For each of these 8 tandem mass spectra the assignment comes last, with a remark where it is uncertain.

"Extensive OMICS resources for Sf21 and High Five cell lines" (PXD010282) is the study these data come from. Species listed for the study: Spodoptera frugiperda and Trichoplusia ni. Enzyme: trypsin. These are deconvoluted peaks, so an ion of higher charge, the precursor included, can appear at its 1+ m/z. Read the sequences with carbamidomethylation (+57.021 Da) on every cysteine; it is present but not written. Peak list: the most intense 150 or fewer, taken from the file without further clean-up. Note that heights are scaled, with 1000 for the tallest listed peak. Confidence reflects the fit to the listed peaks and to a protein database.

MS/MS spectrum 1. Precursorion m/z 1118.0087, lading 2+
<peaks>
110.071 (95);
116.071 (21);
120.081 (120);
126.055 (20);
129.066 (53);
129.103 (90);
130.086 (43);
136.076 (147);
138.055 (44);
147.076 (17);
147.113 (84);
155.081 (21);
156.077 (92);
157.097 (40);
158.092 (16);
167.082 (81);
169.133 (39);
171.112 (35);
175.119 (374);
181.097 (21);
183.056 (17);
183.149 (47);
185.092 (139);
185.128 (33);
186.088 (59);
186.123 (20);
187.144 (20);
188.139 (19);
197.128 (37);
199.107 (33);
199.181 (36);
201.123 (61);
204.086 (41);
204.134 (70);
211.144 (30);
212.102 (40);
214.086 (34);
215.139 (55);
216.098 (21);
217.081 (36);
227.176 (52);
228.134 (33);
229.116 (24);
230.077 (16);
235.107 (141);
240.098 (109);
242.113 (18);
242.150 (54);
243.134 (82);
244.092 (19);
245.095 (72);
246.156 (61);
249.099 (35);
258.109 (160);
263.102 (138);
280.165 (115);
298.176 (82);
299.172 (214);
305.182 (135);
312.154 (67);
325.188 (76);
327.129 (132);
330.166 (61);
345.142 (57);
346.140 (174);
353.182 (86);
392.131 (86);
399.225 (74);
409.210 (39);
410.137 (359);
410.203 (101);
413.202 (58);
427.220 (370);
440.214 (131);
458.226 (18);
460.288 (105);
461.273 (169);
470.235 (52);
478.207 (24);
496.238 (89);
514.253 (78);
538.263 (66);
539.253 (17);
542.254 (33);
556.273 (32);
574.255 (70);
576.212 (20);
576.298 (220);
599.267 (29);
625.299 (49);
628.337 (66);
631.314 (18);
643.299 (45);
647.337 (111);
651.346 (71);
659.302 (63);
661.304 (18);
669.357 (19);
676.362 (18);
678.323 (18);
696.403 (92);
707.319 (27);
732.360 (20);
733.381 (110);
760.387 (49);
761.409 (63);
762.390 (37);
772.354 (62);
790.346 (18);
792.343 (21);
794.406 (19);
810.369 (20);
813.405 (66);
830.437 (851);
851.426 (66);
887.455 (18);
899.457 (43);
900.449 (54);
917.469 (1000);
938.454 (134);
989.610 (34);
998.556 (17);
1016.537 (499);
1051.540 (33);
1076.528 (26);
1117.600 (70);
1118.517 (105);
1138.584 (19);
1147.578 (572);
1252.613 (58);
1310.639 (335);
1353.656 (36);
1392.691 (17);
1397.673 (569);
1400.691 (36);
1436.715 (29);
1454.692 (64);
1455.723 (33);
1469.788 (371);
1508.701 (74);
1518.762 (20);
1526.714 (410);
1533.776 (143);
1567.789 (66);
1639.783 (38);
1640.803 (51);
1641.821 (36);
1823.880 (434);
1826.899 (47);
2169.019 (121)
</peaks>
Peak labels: 175.12 y1, 246.16 y2, 460.29 y4, 676.36 y6, 733.38 y7, 830.44 y8, 917.47 y9, 1016.54 y10, 1147.58 y11, 1310.64 y12, 1397.67 y13, 1526.71 y14, 1823.88 y17, 263.10 b2, 410.14 b3, 158.09 y1-NH3, 813.41 y8-NH3, 899.46 y9-H2O, 900.45 y9-NH3, 1508.70 y14-H2O, 245.10 b2-H2O, 346.14 b3-CH4SO, 392.13 b3-H2O, 576.21 b5-H2O, 772.35 b7-CH4SO, 235.11 a2, 155.08 internal PG, 157.10 internal PS-CO, 167.08 internal PS-H2O, 185.09 internal PS, 185.13 internal LA, 187.14 internal TL-CO, 197.13 internal TL-H2O, 201.12 internal SL, 215.14 internal TL, 217.08 internal ES, 242.11 internal SPG, 243.13 internal LE, 280.17 internal PSL-H2O, 298.18 internal PSL, 312.15 internal SLE-H2O, 330.17 internal SLE, 427.22 internal PSLE, 514.25 internal PSLES, 120.08 F immonium, 136.08 Y immonium
Leading candidate: DFM(ox)PSLESYMVSPGSETLAR via the M+2 peak, fairly confident
Modified residues: oxidation on M3
Molecular formula: C96H149N23O34S2
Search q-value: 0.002

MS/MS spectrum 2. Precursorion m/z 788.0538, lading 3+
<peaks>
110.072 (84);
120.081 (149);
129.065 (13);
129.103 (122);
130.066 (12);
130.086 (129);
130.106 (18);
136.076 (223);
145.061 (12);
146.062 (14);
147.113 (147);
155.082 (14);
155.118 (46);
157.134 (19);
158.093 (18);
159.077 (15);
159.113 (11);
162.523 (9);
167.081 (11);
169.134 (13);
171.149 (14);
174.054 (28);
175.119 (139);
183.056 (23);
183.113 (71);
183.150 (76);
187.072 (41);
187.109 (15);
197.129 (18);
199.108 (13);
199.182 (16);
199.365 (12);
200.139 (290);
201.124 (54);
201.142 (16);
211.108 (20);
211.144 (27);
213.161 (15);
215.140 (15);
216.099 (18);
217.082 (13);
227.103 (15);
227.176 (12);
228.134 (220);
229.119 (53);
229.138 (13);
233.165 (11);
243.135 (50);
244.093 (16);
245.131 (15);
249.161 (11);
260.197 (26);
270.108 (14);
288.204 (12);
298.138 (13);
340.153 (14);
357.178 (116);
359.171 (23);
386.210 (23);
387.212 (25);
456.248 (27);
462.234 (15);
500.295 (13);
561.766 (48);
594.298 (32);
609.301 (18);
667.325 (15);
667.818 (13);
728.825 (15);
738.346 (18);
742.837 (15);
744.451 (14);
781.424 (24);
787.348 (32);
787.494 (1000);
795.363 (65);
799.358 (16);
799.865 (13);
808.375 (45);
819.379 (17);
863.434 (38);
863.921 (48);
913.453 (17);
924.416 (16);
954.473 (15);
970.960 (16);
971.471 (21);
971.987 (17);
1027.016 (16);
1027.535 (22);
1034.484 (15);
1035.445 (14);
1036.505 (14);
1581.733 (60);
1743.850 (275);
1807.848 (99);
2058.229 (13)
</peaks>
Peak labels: 147.11 y1, 260.20 y2, 781.42 y6, 799.36 y13++, 1807.85 y15, 228.13 b2, 357.18 b3, 456.25 b4, 1581.73 b14, 129.10 y1-H2O, 130.09 y1-NH3, 1743.85 y15-CH4SO, 211.11 b2-NH3, 340.15 b3-NH3, 200.14 a2, 169.13 internal VP-CO, 183.15 internal PL-CO, 197.13 internal VP, 201.12 internal EV-CO, 211.14 internal PL, 215.14 internal LE-CO, 229.12 internal EV, 243.14 internal LE, 245.13 internal PF, 359.17 internal PFN, 120.08 F immonium, 136.08 Y immonium, 130.11 y1-H2O isotope, 201.14 a2 isotope, 229.14 b2 isotope, 799.87 y13++ isotope
Leading candidate: NLEVVPLFGDM(ox)QIAPFNYIK + a calcium ion in place of two protons (+37.947 Da) (site open), tentative

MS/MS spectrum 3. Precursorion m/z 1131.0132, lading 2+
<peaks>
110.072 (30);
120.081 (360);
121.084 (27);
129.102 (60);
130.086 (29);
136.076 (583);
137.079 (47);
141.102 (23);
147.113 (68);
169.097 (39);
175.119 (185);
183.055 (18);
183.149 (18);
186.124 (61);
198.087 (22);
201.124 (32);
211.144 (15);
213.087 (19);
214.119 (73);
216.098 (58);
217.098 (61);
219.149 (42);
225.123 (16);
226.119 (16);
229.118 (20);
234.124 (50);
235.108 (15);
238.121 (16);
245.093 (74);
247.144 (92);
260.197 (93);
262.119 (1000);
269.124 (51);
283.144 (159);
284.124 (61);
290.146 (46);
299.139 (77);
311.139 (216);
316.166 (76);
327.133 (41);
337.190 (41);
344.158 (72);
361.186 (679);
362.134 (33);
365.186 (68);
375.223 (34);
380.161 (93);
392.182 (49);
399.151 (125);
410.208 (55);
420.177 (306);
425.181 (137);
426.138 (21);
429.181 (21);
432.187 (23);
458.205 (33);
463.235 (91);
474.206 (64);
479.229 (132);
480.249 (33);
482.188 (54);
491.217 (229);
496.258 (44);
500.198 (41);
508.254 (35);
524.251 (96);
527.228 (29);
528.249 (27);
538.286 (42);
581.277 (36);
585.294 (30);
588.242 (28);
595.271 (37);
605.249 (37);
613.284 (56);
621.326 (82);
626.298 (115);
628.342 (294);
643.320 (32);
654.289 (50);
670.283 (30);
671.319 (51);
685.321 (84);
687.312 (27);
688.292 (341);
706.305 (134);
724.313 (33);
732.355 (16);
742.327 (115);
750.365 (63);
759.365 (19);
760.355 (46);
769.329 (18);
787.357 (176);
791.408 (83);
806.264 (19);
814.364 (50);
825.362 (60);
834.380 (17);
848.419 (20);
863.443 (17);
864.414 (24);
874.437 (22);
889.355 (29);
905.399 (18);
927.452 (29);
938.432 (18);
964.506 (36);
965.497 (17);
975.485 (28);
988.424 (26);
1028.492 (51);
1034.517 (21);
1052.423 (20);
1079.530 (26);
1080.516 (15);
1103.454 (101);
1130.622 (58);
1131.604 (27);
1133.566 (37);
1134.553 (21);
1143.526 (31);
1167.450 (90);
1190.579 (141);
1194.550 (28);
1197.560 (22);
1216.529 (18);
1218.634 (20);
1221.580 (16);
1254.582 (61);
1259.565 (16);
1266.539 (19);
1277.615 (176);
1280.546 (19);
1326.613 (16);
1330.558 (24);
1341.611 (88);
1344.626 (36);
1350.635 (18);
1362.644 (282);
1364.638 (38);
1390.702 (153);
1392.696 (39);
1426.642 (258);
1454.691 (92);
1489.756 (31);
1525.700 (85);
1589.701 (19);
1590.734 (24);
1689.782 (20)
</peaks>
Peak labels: 147.11 y1, 260.20 y2, 375.22 y3, 538.29 y4, 685.32 y5, 814.36 y6, 927.45 y7, 1028.49 y8, 1143.53 y9, 1426.64 y12, 1589.70 y13, 262.12 b2, 361.19 b3, 508.25 b4, 671.32 b5, 834.38 b6, 129.10 y1-H2O, 130.09 y1-NH3, 621.33 y5-CH4SO, 750.37 y6-CH4SO, 1079.53 y9-CH4SO, 1194.55 y10-CH4SO, 1362.64 y12-CH4SO, 1525.70 y13-CH4SO, 245.09 b2-NH3, 344.16 b3-NH3, 654.29 b5-NH3, 234.12 a2, 643.32 a5, 284.12 internal PAD, 392.18 internal YDI, 399.15 internal PADD, 410.21 internal VFY, 474.21 internal FYY, 491.22 internal TLEM(ox), 500.20 internal PADDT, 524.25 internal NVFY, 613.28 internal PADDTL, 120.08 F immonium, 136.08 Y immonium, 121.08 F immonium isotope, 137.08 Y immonium isotope
Leading candidate: FNVFYYPADDTLEM(ox)YDIK via the M+1 peak, confident
Modified residues: oxidation on M14
Molecular formula: C106H146N20O33S
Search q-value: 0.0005

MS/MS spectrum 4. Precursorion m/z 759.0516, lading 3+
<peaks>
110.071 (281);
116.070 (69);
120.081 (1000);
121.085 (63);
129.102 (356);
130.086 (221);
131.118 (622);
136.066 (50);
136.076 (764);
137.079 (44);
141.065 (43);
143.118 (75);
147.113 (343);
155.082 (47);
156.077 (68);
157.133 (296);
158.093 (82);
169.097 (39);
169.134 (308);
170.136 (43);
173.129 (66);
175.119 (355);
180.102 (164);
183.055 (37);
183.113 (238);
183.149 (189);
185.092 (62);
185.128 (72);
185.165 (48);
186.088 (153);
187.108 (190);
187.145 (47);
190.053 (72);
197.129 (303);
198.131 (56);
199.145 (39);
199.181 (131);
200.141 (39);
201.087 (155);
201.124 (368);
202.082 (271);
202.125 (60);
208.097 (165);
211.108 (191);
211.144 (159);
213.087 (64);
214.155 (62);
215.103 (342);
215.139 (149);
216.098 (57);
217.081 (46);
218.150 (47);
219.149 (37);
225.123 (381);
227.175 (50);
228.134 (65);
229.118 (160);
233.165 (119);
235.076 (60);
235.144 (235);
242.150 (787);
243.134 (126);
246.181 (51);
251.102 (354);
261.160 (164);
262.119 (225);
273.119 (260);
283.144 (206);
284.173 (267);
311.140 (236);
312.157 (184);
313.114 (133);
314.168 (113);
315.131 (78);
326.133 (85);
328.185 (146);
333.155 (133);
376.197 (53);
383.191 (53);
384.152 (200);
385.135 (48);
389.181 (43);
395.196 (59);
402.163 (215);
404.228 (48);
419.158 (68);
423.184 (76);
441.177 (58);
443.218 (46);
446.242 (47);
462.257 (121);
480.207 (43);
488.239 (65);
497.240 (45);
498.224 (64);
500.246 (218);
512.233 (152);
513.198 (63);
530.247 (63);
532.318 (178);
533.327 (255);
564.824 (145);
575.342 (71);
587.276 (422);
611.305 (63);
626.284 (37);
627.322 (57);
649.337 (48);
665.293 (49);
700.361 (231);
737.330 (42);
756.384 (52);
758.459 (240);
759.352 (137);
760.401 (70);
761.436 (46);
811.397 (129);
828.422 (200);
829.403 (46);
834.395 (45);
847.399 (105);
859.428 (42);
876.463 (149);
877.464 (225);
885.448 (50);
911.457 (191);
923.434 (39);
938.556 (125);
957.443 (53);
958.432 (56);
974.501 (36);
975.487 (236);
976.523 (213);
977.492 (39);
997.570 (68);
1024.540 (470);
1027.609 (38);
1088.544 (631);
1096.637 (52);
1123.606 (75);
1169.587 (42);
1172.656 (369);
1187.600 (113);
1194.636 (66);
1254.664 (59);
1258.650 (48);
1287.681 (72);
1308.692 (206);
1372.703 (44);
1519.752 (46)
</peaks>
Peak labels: 147.11 y1, 284.17 y2, 500.25 y4, 587.28 y5, 700.36 y6, 828.42 y7, 488.24 y8++, 1258.65 y11, 1372.70 y12, 1519.75 y13, 242.15 b2, 443.22 b4, 756.38 b7, 1088.54 b10, 1187.60 b11, 129.10 y1-H2O, 130.09 y1-NH3, 811.40 y7-NH3, 911.46 y8-CH4SO, 957.44 y8-H2O, 958.43 y8-NH3, 1024.54 y9-CH4SO, 1123.61 y10-CH4SO, 1308.69 y12-CH4SO, 225.12 b2-NH3, 312.16 b3-NH3, 497.24 b5-NH3, 626.28 b6-NH3, 885.45 b8-H2O, 1169.59 b11-H2O, 214.16 a2, 273.12 internal SNA, 315.13 internal NAE, 333.16 internal FNA, 402.16 internal SNAE, 446.24 internal LFNA, 110.07 H immonium, 120.08 F immonium, 121.09 F immonium isotope
Leading candidate: IQSNAELFNAVLM(ox)QLSSEHK, confident
Modified residues: oxidation on M13
Molecular formula: C98H159N27O33S
Mass error: +0.7 ppm
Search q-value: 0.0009

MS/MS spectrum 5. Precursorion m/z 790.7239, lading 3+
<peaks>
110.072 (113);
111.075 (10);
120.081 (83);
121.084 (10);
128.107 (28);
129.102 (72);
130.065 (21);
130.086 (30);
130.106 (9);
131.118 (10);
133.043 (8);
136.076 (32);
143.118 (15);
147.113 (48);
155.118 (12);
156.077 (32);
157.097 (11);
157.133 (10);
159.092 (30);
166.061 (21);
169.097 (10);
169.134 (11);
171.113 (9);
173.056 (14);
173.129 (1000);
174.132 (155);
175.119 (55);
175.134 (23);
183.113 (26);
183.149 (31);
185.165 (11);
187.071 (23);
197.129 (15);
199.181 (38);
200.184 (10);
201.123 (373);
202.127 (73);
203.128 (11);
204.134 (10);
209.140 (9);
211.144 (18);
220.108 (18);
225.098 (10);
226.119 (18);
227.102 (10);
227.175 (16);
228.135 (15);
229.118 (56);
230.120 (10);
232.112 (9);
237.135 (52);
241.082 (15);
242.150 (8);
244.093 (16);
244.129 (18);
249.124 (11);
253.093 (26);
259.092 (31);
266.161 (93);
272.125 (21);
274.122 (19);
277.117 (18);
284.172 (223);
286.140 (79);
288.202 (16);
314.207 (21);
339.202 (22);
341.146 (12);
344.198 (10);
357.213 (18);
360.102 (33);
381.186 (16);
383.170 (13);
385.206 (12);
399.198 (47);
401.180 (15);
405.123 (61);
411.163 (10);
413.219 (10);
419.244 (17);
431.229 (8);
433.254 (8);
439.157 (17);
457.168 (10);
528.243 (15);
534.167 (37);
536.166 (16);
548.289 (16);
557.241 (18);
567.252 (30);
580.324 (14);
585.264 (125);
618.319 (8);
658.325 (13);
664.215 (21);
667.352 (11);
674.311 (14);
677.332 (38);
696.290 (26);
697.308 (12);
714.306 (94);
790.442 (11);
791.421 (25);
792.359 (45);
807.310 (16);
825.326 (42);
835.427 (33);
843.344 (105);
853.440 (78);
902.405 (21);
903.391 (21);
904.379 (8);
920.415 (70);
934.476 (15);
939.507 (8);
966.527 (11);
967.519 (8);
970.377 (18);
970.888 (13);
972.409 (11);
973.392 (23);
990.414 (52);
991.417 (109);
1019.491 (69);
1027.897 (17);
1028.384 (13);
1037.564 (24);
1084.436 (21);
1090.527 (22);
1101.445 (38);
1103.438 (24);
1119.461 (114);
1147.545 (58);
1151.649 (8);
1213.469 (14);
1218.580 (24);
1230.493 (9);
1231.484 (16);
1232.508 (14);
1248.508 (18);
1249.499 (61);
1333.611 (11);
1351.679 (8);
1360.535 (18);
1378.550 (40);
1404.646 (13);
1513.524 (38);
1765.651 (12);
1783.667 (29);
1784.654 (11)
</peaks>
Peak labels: 175.12 y1, 288.20 y2, 419.24 y3, 548.29 y4, 677.33 y5, 792.36 y6, 920.42 y7, 1019.49 y8, 1090.53 y9, 1147.55 y10, 1218.58 y11, 1333.61 y12, 1404.65 y13, 237.14 b2, 433.25 b4, 580.32 b5, 667.35 b6, 853.44 b7, 966.53 b8, 1037.56 b9, 1351.68 b13, 902.41 y7-H2O, 903.39 y7-NH3, 835.43 b7-H2O, 209.14 a2, 110.07 H immonium, 120.08 F immonium, 159.09 W immonium, 111.08 H immonium isotope, 121.08 F immonium isotope
Leading candidate: VHPVFSWIADAGAVQDEEMLR, confident
Modified residues: none
Molecular formula: C106H160N28O32S
Mass error: +1.0 ppm
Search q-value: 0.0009

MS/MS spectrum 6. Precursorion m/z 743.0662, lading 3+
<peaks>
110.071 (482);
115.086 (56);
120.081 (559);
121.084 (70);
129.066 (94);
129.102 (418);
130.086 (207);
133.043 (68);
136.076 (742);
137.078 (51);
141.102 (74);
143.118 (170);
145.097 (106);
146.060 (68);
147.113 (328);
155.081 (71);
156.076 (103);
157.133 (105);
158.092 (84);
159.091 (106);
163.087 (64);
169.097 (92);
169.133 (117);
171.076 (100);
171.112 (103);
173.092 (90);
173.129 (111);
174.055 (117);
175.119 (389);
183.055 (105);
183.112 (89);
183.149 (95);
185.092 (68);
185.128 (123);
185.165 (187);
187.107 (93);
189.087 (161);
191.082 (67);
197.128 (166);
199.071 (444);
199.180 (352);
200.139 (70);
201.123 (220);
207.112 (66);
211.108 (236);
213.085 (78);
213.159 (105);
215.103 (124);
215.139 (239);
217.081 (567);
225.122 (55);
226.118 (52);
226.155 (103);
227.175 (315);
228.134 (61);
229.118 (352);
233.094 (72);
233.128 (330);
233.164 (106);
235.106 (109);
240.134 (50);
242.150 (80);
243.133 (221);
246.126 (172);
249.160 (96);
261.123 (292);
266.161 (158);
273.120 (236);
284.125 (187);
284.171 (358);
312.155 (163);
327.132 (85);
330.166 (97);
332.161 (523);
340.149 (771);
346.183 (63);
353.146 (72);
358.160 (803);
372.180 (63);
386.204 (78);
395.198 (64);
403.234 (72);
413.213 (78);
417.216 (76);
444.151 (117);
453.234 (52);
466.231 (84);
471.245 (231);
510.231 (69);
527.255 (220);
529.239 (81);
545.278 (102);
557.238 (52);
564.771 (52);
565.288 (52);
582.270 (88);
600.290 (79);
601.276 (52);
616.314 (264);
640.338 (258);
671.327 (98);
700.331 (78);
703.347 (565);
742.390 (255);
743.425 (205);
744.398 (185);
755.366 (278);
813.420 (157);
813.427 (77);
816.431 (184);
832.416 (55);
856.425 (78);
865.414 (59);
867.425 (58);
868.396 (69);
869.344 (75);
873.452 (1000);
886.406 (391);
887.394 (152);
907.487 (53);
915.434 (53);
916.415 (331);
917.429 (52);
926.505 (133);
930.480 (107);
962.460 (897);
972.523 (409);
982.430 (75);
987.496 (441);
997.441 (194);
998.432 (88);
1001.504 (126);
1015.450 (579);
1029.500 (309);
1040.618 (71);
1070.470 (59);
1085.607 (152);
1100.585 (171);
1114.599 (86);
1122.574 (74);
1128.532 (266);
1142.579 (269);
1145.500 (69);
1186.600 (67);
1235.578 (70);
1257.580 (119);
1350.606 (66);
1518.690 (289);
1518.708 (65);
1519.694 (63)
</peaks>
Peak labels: 175.12 y1, 417.22 y3, 545.28 y4, 616.31 y5, 703.35 y6, 816.43 y7, 873.45 y8, 972.52 y9, 1085.61 y10, 217.08 b2, 916.42 b7, 1029.50 b8, 1142.58 b9, 158.09 y1-NH3, 856.43 y8-NH3, 199.07 b2-H2O, 189.09 a2, 1001.50 a8, 813.43 internal PKQQW(diox)L, 159.09 W immonium
Leading candidate: TDPKQQW(diox)LLLVGISAQQNR, fairly confident
Modified residues: dioxidation on W7
Molecular formula: C97H159N29O31
Mass error: +0.5 ppm
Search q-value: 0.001

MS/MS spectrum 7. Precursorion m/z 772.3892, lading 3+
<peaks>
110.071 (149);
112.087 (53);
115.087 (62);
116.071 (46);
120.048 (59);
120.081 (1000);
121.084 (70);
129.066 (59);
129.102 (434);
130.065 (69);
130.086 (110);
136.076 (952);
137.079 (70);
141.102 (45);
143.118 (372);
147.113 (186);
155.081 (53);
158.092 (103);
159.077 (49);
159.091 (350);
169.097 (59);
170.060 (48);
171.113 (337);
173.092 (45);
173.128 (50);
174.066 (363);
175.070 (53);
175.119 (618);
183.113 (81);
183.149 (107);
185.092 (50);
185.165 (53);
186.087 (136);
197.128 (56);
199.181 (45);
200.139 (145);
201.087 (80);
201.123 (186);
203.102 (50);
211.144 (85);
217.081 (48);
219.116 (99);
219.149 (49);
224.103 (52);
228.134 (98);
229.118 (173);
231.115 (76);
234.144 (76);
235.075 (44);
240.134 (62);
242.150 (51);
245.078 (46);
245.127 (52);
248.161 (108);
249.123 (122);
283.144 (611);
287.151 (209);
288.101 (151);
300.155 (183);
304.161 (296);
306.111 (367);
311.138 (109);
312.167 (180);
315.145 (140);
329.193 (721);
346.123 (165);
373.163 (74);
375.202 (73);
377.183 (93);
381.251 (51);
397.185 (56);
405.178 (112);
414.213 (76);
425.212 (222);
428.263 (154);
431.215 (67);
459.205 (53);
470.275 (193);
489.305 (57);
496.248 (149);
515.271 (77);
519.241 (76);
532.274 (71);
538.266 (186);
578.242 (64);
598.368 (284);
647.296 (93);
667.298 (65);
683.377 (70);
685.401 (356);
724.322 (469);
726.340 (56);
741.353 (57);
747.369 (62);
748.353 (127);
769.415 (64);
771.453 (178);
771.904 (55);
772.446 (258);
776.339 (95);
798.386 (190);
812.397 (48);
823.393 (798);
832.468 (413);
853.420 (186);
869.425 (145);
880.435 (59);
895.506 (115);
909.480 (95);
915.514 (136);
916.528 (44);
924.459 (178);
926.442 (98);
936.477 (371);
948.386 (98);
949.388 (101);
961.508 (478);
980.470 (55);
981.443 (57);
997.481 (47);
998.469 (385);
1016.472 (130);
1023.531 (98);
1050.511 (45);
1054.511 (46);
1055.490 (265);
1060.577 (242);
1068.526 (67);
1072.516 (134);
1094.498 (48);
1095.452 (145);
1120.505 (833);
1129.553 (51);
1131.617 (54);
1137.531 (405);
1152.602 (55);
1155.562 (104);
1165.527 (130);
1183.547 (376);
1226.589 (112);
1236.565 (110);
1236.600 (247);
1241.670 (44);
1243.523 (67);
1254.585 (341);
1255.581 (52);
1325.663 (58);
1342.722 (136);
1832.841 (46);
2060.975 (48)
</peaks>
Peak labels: 175.12 y1, 329.19 y3, 428.26 y4, 598.37 y6, 685.40 y7, 832.47 y8, 961.51 y9, 1060.58 y10, 1131.62 y11, 515.27 b4, 798.39 b7, 869.43 b8, 998.47 b9, 1055.49 b10, 1183.55 b11, 1254.59 b12, 158.09 y1-NH3, 312.17 y3-NH3, 1241.67 y12-H2O, 981.44 b9-NH3, 519.24 b10-H2O++, 1165.53 b11-H2O, 1236.57 b12-H2O, 1226.59 a12, 300.16 internal AVE, 112.09 R-NH3 immonium, 120.08 F immonium, 159.09 W immonium, 121.08 F immonium isotope, 1255.58 b12 isotope
Leading candidate: WATRPADAEGQAVEFSGLVPGR via the M+1 peak, confident
Modified residues: none
Molecular formula: C102H156N30O32
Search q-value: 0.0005

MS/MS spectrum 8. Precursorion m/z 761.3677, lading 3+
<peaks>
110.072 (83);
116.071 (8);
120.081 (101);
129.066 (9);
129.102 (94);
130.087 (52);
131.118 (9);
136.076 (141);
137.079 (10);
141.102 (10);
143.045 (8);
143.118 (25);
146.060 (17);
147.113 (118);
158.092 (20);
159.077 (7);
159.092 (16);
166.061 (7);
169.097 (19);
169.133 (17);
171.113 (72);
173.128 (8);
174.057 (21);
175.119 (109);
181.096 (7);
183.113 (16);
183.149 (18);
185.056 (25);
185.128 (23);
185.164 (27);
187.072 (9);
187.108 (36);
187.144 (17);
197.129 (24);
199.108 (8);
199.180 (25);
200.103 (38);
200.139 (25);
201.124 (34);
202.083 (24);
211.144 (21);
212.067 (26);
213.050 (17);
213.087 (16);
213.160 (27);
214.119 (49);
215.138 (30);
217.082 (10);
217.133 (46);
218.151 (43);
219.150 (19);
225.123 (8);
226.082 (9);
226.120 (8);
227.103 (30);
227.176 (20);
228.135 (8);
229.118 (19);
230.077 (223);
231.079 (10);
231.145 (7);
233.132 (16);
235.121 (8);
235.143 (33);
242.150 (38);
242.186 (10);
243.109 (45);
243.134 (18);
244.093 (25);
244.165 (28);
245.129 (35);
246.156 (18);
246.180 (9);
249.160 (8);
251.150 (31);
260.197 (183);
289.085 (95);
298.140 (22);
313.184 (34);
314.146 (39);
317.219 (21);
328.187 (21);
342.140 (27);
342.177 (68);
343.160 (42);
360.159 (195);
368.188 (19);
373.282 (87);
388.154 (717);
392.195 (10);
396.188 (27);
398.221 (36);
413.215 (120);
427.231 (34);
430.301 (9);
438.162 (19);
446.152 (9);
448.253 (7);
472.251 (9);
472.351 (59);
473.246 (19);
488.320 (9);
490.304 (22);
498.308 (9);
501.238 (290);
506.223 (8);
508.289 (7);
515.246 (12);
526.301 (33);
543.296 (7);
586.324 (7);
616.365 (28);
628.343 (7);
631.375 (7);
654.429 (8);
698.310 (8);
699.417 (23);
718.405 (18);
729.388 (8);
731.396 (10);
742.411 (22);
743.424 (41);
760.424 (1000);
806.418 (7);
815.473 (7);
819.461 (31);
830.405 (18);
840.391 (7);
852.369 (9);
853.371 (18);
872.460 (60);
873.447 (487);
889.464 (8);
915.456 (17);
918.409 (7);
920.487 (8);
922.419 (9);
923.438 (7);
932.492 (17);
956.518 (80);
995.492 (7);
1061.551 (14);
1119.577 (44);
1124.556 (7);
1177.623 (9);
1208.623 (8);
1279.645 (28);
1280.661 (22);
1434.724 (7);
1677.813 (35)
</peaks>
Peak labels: 175.12 y1, 488.32 y4, 718.41 y6, 819.46 y7, 956.52 y8, 1119.58 y9, 1434.72 y12, 1677.81 y14, 230.08 b2, 343.16 b3, 506.22 b4, 158.09 y1-NH3, 830.41 y14-H2O++, 212.07 b2-H2O, 213.05 b2-NH3, 202.08 a2, 110.07 H immonium, 136.08 Y immonium, 137.08 Y immonium isotope, 231.08 b2 isotope
Leading candidate: NN(deam)IYVNESDLYHTTETLVR, tentative / N(deam)NIYVNESDLYHTTETLVR, doubtful
Same sequence; the site is what is uncertain.